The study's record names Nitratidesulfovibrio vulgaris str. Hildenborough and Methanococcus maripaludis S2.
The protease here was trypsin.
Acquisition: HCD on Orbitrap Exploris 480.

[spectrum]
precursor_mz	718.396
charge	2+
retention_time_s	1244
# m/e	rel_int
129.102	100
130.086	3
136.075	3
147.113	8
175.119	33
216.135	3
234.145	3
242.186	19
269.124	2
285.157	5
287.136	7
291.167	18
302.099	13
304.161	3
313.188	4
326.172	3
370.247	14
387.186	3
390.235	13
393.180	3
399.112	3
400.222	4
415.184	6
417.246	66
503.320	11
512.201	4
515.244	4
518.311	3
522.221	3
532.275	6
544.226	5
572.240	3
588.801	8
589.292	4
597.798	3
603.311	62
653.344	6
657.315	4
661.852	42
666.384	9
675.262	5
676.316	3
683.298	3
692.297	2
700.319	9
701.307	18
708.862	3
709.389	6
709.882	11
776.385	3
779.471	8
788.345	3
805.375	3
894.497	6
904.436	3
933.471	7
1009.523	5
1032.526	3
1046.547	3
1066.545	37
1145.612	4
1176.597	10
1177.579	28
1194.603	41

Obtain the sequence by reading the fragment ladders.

The precursor m/z of 718.396 at charge 2+ translates to a neutral mass of 1434.777 Da.

y series, C-terminal residue first, counted from water plus a proton (19.018):
y1 147.113: +128.095 = K
y2 234.145: +87.032 = S
y3 291.167: +57.022 = G
y4 390.235: +99.068 = V
y5 503.320: +113.085 = L/I
y6 666.384: +163.064 = Y
y7 779.471: +113.087 = L/I
y8 894.497: +115.026 = D
y9 1009.523: +115.026 = D
y10 1066.545: +57.022 = G
y11 1194.603: +128.058 = Q
Intact peptide (MH+) less the final y ion: 241.18 = a gap that may be K + L/I (this step gives no order)

b series from the N-terminal end, starting value H+ (1.007):
b2 242.186: +241.179 = a gap that may be K + L/I (this step gives no order)
b3 370.247: +128.061 = Q
b 657.315: +287.068 = a gap (residues unknown)
b 933.471: +276.156 = a gap that may be L/I + Y (this step gives no order)
b 1046.547: +113.076 = L/I
b 1145.612: +99.065 = V
The gap from the last b ion to the whole peptide (MH+, less water) is 272.16, which corresponds to a gap (residues unknown)

Combined: <gap 241.179>QGDDLYLVGSK. These steps give only the mass of each gap. L is written for L/I.

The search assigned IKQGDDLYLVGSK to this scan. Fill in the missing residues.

241.179 Da is IK, whose residues add up to 241.179.
The peptide's calculated mass is 1434.772 Da.

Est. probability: 99%
Explained peaks: {"147.113": "y1", "234.145": "y2", "291.167": "y3", "390.235": "y4", "503.320": "y5", "666.384": "y6", "779.471": "y7", "894.497": "y8", "1009.523": "y9", "1066.545": "y10", "1194.603": "y11", "661.852": "y12^2", "242.186": "b2", "370.247": "b3", "657.315": "b6", "933.471": "b8", "1046.547": "b9", "1145.612": "b10", "129.102": "y1-H2O", "130.086": "y1-NH3", "216.135": "y2-H2O", "1176.597": "y11-H2O", "1177.579": "y11-NH3", "588.801": "y11-H2O^2", "589.292": "y11-NH3^2", "653.344": "y12-NH3^2", "709.389": "precursor-H2O^2", "709.882": "precursor-NH3^2", "136.075": "imm Y"}